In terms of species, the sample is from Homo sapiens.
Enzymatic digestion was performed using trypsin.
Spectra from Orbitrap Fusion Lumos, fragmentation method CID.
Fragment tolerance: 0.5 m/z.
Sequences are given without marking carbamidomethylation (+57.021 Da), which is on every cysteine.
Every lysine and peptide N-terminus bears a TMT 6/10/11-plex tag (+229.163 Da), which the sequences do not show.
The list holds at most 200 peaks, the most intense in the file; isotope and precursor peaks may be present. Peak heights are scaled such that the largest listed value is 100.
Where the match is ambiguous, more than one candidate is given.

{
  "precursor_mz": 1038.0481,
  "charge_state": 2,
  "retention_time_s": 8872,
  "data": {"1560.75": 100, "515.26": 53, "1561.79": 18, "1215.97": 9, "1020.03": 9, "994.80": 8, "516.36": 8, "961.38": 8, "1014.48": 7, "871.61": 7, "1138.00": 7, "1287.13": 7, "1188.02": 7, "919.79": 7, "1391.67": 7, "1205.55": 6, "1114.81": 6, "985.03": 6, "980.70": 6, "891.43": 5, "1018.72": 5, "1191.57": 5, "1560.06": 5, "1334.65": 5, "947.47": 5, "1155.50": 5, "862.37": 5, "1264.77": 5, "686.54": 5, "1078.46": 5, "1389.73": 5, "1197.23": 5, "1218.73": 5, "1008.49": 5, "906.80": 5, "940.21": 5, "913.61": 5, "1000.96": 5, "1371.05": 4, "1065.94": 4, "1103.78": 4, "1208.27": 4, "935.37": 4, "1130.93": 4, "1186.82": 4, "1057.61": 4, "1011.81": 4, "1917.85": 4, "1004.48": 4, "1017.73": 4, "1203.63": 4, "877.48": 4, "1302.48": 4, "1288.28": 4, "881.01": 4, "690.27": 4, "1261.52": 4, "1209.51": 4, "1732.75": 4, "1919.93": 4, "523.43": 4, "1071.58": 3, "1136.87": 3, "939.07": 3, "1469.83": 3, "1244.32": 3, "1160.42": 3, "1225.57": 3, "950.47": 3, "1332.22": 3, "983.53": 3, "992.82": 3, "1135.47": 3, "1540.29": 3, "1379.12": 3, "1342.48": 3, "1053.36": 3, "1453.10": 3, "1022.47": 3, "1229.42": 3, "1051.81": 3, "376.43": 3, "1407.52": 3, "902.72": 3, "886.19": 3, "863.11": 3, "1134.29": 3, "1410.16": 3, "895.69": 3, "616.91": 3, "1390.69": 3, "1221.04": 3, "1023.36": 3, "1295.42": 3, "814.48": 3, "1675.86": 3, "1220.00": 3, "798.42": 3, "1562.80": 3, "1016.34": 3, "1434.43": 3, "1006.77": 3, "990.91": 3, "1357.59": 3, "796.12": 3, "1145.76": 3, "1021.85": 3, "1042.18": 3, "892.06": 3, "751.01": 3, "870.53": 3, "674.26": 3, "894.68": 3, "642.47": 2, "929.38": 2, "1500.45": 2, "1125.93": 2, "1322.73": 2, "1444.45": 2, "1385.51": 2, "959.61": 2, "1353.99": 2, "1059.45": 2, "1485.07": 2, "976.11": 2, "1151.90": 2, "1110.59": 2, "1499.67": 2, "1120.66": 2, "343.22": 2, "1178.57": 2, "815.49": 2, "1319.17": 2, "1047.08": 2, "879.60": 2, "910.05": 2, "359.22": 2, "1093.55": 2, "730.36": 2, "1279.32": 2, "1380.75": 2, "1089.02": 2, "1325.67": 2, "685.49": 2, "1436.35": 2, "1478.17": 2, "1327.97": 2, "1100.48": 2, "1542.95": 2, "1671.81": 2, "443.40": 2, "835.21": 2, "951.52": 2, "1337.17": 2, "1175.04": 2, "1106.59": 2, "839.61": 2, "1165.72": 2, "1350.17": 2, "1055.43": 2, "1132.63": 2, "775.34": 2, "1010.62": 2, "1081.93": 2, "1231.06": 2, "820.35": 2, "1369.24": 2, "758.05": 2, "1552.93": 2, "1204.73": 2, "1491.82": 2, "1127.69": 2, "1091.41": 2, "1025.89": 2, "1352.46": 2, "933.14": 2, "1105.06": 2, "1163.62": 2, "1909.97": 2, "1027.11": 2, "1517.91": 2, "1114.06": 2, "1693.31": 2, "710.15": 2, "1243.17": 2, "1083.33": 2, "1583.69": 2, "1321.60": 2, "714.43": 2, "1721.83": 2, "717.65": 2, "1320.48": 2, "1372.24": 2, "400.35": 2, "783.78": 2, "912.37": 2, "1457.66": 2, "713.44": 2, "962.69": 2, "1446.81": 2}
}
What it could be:
1. LGDPEELMFQYFK (99%)
Mods: only the fixed ones
Molecular formula: C92[13C]8H149N17[15N]2O26S
Mass error: -1.7 ppm
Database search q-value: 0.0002
Protein match: N-alpha-acetyltransferase 25, NatB auxiliary subunit (NAA25, Q14CX7)
Position in protein: 345-357
Organism: Homo sapiens
Measured neutral mass: 2074.082 Da
Peak assignments: 523.43 y2+ | 814.48 y4+ | 1205.55 y7+ | 1334.65 y8+ | 1560.75 y10+ | 1675.86 y11+ | 1732.75 y12+ | 343.22 b1+ | 515.26 b3+ | 983.53 b7+ | 1261.52 b9+ | 1389.73 b10+ | 359.22 y1-NH3+ | 516.36 b3+ 13C | 1390.69 b10+ 13C | 1561.79 y10+ 13C